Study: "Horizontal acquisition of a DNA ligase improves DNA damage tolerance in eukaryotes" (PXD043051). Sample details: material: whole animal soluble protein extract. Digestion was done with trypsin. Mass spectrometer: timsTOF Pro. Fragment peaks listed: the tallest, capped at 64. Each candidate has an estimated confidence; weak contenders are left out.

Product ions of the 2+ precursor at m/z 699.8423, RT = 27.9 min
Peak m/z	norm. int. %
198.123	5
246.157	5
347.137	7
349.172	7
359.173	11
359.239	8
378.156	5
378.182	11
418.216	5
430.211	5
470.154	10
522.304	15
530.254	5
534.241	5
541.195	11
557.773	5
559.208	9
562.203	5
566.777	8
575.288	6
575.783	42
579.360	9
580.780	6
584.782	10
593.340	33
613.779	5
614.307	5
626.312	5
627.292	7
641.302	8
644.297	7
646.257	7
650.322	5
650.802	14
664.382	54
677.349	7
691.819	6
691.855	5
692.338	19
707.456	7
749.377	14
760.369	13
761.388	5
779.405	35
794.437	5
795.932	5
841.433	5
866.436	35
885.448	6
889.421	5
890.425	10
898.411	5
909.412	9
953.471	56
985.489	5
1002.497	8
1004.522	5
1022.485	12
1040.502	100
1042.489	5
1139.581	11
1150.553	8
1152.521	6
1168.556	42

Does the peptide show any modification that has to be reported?
No, nothing to report.

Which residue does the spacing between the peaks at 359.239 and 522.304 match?
They sit 163.065 apart, and that matches tyrosine (Y) (residue mass 163.063).

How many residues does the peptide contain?
13 residues long.

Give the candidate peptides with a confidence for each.
VMQSSSDAAYIAR (confidence 99%)

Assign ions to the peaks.
y2 (246.157), y3 (359.239), y4 (522.304), y5 (593.340), y6 (664.382), y7 (779.405), y8 (866.436), y9 (953.471), y10 (1040.502), y11 (1168.556), y11 2+ (584.782), b3 (359.173), y7-H2O (761.388), y10-H2O (1022.485), y11-H2O (1150.553), y11-H2O 2+ (575.783), y12-H2O 2+ (641.302), internal MQS (347.137)

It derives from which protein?
3-ketoacyl-CoA thiolase, mitochondrial (EDS130_LOCUS17903, A0A815ISK6, Adineta ricciae), residues 59 to 71; number of other genes with the same peptide: 4.

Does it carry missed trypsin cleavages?
Missed cleavages: none.

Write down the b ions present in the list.
b3.